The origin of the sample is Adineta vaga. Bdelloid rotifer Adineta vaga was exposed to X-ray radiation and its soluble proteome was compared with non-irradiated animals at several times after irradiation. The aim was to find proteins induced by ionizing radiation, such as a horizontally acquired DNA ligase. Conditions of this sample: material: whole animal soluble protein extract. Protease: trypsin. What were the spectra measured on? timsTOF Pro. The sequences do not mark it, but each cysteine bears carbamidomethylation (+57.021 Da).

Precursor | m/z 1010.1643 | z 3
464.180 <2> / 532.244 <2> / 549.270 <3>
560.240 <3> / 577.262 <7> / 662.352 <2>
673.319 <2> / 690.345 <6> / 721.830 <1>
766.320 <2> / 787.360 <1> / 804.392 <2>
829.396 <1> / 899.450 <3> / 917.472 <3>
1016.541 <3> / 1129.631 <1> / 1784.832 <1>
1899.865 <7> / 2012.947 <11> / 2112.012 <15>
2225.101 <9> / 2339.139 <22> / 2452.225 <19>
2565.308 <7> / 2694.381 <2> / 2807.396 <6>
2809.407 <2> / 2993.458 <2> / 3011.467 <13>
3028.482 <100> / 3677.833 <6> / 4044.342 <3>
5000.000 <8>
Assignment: GYDQLLNLVLDQTIEYLRDPDDEYK
Confidence: 90%
Molecular formula: C135H206N32O47; Calculated mass: 3027.4713 Da; Error: -0.1 ppm; Matched intensity: 83%; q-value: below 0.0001; Precursor neutral mass: 3027.471 Da
Peaks accounted for: [(464.180, "b4+"), (549.270, "a5+"), (560.240, "b5-NH3+"), (577.262, "b5+"), (662.352, "a6+"), (673.319, "b6-NH3+"), (690.345, "b6+"), (721.830, "y11++"), (766.320, "y6+"), (787.360, "b7-NH3+"), (804.392, "b7+"), (917.472, "b8+"), (1016.541, "b9+"), (1129.631, "b10+"), (1784.832, "y14+"), (1899.865, "y15+"), (2012.947, "y16+"), (2112.012, "y17+"), (2225.101, "y18+"), (2339.139, "y19+"), (2452.225, "y20+"), (2565.308, "y21+"), (3028.482, "prec+")]